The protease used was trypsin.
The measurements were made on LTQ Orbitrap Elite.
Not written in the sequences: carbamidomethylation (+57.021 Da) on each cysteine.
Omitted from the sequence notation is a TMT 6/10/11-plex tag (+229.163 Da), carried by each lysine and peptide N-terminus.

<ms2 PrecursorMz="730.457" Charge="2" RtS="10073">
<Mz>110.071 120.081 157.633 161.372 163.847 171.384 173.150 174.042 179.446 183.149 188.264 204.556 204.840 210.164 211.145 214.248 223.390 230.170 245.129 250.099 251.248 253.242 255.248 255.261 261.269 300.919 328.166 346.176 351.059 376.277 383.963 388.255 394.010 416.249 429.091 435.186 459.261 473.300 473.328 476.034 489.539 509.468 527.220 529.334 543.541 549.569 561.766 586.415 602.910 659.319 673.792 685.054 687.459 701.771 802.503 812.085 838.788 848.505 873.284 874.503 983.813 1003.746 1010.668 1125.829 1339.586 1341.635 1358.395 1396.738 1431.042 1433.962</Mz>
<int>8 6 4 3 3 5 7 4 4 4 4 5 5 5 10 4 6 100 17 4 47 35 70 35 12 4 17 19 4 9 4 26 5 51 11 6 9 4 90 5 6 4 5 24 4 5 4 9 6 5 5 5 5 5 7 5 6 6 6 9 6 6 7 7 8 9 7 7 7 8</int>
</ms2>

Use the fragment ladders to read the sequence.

With m/z 730.457 and charge 2+, the precursor has a neutral mass of 1458.899 Da.

y ladder, starting at 19.018 for water plus a proton, read from the C-terminus:
y1 376.277: +357.259 = K(+229.16)
y2 473.328: +97.051 = P
y3 586.415: +113.087 = L/I
y4 687.459: +101.044 = T
Last y -> MH+ (whole peptide): 772.45 = a stretch of undetermined residues

Here is the b series, read from the N-terminus and starting from a proton (1.007):
b1 416.249: +415.242 = W with the terminal +229.16
b2 529.334: +113.085 = L/I
b ion 874.503: +345.169 = a stretch of undetermined residues
Delta mass, final b ion to full peptide (MH+ minus water): 567.39 = a stretch of undetermined residues

From b 529.334, y 687.459 and the neutral mass: 244.12 = tentatively F + P, or L/I + M, order unknown

That gives WL<gap 244.12>TLPK; these steps do not settle the rest. Each L may be isoleucine.

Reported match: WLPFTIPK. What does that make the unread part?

- PF: calculated 244.121, observed 244.12
The peptide's calculated mass is 1458.900 Da.

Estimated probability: 0.99
Ions assigned: cleaved tag = 230.170, y2 = 473.328, b1 = 416.249, a1 = 388.255, b2 = 529.334, internal PFT = 346.176, internal PFT-H2O = 328.166, y3 = 586.415, internal LPFT = 459.261, y1 = 376.277, b5 = 874.503, immonium F = 120.081, y4 = 687.459